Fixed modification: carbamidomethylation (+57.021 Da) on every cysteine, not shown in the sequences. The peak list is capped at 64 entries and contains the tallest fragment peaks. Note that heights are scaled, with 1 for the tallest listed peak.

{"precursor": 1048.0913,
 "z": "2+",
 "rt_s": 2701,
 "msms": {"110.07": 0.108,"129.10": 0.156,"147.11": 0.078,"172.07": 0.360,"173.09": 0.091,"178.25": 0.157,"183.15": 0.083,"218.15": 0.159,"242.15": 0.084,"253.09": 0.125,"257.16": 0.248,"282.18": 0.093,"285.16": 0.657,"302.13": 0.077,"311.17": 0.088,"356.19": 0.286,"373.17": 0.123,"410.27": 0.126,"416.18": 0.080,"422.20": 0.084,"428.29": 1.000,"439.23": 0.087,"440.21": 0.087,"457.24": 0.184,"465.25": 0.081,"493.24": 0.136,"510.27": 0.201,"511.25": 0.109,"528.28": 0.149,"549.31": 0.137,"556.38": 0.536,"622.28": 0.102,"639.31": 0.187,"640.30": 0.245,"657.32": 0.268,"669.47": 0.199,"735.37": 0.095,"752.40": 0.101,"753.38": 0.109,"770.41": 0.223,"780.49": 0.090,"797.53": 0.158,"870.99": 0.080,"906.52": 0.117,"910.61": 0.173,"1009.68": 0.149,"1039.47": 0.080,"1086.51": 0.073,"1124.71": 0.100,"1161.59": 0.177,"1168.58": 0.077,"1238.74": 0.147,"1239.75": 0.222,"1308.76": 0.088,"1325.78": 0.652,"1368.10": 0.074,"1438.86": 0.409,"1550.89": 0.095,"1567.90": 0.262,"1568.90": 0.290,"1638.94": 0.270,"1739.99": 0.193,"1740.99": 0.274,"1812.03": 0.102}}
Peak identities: 129.10 is y_1-H2O, 147.11 is y_1, 172.07 is b_2, 173.09 is int(AT), 218.15 is y_2, 242.15 is int(LQ), 257.16 is a_3, 282.18 is int(PLA), 285.16 is b_3, 302.13 is int(TAE), 356.19 is b_4, 373.17 is int(ATAE), 410.27 is y_4-H2O, 416.18 is int(SNDV), 428.29 is y_4, 439.23 is b_5-H2O, 440.21 is b_5-NH3, 457.24 is b_5, 510.27 is b_6-H2O, 511.25 is b_6-NH3, 528.28 is b_6, 556.38 is y_5, 639.31 is b_7-H2O, 640.30 is b_7-NH3, 657.32 is b_7, 669.47 is y_6, 752.40 is b_8-H2O, 753.38 is b_8-NH3, 770.41 is b_8, 780.49 is y_7-NH3, 797.53 is y_7, 910.61 is y_8, 1009.68 is y_9, 1086.51 is b_11, 1124.71 is y_10, 1238.74 is y_11, 1239.75 is y_11 iso1, 1308.76 is y_12-NH3, 1325.78 is y_12, 1438.86 is y_13, 1550.89 is y_14-NH3, 1567.90 is y_14, 1568.90 is y_14 iso1, 1638.94 is y_15, 1739.99 is y_16, 1740.99 is y_16 iso1
Suggested sequence: GNIATAEISNDVLQLKPLAK
Probability correct: 99%
Modifications: none
Elemental formula: C92H159N25O30
Calculated mass: 2094.1685 Da
Matched intensity: 84%
Bonds covered: 17 of 19
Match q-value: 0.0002
Neutral mass: 2094.168 Da
Order not shown by the fragments: G1-N2, P17-L18

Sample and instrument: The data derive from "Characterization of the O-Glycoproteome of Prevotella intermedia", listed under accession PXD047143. The sample comes from Prevotella intermedia ATCC 25611 = DSM 20706. The sample: strain: ATCC 25611. Proteins were digested with trypsin. MS used: Orbitrap Fusion Lumos.